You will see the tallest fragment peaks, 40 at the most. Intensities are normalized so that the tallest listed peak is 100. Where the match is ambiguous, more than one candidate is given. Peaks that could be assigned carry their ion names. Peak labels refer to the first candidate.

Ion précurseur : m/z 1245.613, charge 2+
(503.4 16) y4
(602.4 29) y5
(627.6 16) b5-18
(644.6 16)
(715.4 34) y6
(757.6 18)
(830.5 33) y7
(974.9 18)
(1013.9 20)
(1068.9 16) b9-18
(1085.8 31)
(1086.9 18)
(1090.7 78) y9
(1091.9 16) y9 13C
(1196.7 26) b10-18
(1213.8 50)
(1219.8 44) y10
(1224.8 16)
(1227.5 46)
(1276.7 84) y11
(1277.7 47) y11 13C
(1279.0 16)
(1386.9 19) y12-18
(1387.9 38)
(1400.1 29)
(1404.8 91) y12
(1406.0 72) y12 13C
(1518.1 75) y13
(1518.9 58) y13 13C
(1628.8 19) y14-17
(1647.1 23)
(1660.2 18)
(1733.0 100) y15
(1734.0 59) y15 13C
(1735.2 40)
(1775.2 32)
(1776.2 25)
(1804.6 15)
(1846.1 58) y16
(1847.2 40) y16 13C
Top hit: K(cm)LETDISQIQGEMEDIVQEAR (35%)
Measured neutral mass: 2489.211 Da

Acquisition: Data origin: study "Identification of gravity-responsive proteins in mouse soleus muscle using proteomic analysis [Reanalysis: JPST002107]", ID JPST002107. Sample: Mus musculus. Digestion was done with trypsin. Instrument: LTQ Orbitrap Elite (fragmentation by CID). Expect fragment mass errors of up to 0.5 m/z.